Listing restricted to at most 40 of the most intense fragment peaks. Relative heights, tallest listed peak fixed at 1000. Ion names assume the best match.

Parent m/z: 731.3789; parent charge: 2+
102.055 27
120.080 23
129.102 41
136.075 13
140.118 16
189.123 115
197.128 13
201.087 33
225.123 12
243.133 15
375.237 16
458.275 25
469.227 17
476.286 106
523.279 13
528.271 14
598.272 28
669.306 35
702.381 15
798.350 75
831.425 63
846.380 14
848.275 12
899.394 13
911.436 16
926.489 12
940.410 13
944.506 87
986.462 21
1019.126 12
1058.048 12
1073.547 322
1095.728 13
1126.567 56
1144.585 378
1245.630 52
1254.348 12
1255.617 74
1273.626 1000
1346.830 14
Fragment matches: immonium E = 102.055, immonium F = 120.080, y2 = 189.123, int EA = 201.087, int EL-18 = 225.123, int EL = 243.133, b3 = 375.237, b4-18 = 458.275, int PEEL = 469.227, b4 = 476.286, b9-18^2 = 528.271, int PEELE = 598.272, int PEELEA = 669.306, b6 = 702.381, b7 = 831.425, b8-18 = 926.489, b8 = 944.506, y9 = 986.462, b9 = 1073.547, b10-18 = 1126.567, b10 = 1144.585, a11 = 1245.630, b11-18 = 1255.617, b11 = 1273.626
Call: KVFTPEELEAEIG
Confidence: almost certain, 99%
Molecular formula: C66H104N14O23
Calculated monoisotopic mass: 1460.7399 Da
Precursor error: +2.3 ppm
Backbone bonds with an ion: 8 of 12
Taxon: Bos taurus
Observed mass: 1460.743 Da

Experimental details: The sample was obtained from Bos taurus. Cell lysis, BoLA-I depletion then BoLA-DR immunoaffinity capture (ILA-21), acid elution, RP-HPLC fractionation with odd/even pooling; nanoLC-MS/MS on PepMap C18, HCD top20 on Orbitrap Fusion Lumos or Q Exactive HF-X. The peptides went into the measurement without being digested by a protease.